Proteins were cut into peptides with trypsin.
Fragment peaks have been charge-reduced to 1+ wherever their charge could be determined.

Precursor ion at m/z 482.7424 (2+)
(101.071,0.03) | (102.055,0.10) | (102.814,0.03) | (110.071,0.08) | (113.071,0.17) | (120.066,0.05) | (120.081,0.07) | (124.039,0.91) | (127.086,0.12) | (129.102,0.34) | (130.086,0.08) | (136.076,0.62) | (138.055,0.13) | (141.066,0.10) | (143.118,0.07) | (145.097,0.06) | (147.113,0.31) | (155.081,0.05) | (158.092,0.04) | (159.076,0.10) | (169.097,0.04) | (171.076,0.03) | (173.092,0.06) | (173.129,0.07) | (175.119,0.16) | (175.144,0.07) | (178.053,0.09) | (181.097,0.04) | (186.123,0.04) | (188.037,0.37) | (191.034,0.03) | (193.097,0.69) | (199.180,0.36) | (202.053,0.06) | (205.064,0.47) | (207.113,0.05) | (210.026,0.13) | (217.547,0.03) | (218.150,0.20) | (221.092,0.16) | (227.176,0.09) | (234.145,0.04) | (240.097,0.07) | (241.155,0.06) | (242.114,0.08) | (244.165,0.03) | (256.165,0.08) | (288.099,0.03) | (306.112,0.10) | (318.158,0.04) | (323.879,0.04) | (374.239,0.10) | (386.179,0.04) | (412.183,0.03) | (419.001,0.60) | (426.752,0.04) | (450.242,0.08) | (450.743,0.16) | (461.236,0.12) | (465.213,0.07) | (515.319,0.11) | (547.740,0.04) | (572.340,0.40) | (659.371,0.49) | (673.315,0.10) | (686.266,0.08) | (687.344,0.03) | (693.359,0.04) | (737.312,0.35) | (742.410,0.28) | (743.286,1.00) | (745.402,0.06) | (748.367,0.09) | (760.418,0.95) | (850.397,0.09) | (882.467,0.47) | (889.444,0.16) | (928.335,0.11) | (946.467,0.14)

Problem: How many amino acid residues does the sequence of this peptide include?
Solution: The peptide is 10 residues long.

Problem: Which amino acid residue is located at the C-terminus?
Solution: Lysine, written K.

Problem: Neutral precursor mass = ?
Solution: In daltons, 963.470, from (m/z − 1.00728) × 2.

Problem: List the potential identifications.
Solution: GM[+15.9949]TSGPSIAK, 99%

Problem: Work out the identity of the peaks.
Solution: y1-H2O (129.102), y1-NH3 (130.086), b2-CH4SO (141.066), y1 (147.113), b2 (205.064), y2 (218.150), b3-CH4SO (242.114), b3-H2O (288.099), b3 (306.112), precursor-CH4SO²⁺ (450.743), y5 (515.319), y6 (572.340), y7 (659.371), y8-H2O (742.410), y8 (760.418), y9-H2O (889.444)

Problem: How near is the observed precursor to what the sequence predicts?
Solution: Theory gives m/z 482.7420; the error is then +0.7 ppm.

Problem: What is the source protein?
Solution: Transcription factor BIM2 (LOC104212764, A0A1U7VDN1, Nicotiana sylvestris), residues 286 to 295 (shared; other genes: 1).